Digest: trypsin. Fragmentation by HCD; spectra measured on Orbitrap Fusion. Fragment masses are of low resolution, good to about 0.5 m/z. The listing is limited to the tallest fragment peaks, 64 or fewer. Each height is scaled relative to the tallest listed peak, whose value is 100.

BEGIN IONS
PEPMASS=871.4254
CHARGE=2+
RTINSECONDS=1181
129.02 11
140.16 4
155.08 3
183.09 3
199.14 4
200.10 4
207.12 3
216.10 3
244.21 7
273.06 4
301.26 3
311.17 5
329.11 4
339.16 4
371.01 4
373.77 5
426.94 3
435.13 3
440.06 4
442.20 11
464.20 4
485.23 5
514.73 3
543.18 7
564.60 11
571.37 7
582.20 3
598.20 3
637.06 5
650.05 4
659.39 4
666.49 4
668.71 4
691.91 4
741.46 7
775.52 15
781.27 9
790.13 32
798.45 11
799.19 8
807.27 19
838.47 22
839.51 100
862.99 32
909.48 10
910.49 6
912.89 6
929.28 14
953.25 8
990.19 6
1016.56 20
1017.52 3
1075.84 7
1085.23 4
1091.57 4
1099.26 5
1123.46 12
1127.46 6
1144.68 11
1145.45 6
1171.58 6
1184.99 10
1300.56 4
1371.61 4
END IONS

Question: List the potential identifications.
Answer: KAEIEM(ox)DYSRNLEK
Certainty: 99%

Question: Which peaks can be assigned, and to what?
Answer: 129.02: y1-H2O; 183.09: b2-NH3; 200.10: b2; 301.26: a3; 311.17: b3-H2O; 329.11: b3; 442.20: b4; 485.23: y4-H2O; 543.18: a5; 571.37: b5; 659.39: y5; 798.45: b13++ or y13-H2O++; 807.27: y13++; 909.48: y7; 910.49: y7 isotope; 1171.58: y9; 1300.56: y10

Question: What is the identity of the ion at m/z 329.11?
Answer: m/z 329.11 = b3; the first 3 residues (KAE), charge 1+.

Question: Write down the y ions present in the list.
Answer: y5, y7, y9, y10 and y13.